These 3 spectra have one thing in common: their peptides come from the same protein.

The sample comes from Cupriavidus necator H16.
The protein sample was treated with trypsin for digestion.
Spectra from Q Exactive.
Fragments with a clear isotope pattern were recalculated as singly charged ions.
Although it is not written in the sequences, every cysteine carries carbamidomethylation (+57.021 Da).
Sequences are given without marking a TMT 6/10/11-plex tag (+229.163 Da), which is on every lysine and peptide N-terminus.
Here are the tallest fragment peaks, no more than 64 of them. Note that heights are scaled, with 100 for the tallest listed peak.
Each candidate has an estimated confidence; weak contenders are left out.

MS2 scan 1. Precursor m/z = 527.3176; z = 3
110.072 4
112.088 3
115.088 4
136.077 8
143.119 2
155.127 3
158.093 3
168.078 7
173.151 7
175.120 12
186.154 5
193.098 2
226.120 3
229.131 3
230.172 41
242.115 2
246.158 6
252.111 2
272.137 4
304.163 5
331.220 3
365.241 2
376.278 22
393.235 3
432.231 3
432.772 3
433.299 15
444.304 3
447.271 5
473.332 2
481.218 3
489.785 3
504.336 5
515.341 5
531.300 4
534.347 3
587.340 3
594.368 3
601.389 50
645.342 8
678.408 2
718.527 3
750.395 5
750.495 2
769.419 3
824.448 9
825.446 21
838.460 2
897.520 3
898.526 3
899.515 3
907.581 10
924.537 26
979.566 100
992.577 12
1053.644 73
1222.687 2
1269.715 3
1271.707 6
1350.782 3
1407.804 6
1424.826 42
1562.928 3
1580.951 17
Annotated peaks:
  376.278 y1
  504.336 y2
  601.389 y3
  594.368 y6(2+)
  393.235 b1
  750.495 b2
  432.772 b3(2+)
  979.566 b4
  365.241 a1
  587.340 int KND
  136.077 immonium Y
  230.172 tag ion
Putative peptide: YKNDPQK, confident, 98%

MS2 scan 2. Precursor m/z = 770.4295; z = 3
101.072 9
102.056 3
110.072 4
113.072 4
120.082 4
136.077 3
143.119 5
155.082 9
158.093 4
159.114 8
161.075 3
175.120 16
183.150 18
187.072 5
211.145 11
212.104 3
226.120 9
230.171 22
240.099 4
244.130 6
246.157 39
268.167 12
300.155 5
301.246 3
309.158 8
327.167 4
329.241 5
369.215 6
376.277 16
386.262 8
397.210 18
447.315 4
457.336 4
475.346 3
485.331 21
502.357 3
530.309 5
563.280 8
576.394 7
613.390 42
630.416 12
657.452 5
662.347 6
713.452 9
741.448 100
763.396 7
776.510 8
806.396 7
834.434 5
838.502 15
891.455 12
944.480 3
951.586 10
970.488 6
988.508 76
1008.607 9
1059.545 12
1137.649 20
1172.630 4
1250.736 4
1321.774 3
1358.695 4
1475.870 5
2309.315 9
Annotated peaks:
  175.120 y1
  246.157 y2
  563.280 y5
  662.347 y6
  763.396 y7
  834.434 y8
  891.455 y9
  988.508 y10
  1059.545 y11
  1172.630 y12
  1358.695 y14
  329.241 b1
  386.262 b2
  485.331 b3
  613.390 b4
  741.448 b5
  838.502 b6
  951.586 b7
  1008.607 b8
  1137.649 b9
  1250.736 b10
  1321.774 b11
  158.093 y1-NH3
  301.246 a1
  457.336 a3
  713.452 a5
  155.082 int PG
  183.150 int PL-CO
  187.072 int GE
  211.145 int PL
  226.120 int QP
  268.167 int PLG
  300.155 int LGE
  327.167 int PGAT
  397.210 int PLGE
  101.072 immonium Q
  102.056 immonium E
  230.171 tag ion
Putative peptide: VGVQQPLGELAPGATVTTDAR, confident, 99%

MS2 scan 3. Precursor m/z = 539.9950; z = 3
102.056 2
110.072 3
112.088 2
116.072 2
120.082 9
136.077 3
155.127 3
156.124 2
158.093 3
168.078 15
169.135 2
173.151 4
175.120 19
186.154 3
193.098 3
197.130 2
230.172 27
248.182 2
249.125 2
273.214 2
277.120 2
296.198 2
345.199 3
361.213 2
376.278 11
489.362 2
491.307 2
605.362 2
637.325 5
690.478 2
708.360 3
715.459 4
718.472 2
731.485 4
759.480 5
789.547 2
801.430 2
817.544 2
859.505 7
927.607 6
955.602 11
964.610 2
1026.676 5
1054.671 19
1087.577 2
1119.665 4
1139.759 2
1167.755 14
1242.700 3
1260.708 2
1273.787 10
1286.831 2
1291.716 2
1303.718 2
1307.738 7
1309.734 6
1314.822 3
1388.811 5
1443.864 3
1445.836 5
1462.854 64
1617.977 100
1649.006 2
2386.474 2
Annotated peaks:
  175.120 y1
  859.505 y7
  1273.787 y9
  345.199 b1
  759.480 b3
  955.602 b5
  1054.671 b6
  1167.755 b7
  1314.822 b8
  1443.864 b9
  158.093 y1-NH3
  731.485 a3
  927.607 a5
  1026.676 a6
  1139.759 a7
  1286.831 a8
  1617.977 precursor
  296.198 int PVV
  102.056 immonium E
  112.088 immonium R-NH3
  120.082 immonium F
  230.172 tag ion
Putative peptide: DGKPVVLFER, confident, 99%

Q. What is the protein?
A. Membrane protein insertase YidC (yidC, Q0K5C1).

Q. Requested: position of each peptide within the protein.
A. DGKPVVLFER (115-124), VGVQQPLGELAPGATVTTDAR (296-316), YKNDPQK (407-413).

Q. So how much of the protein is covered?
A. Coverage 7% (38/555 residues).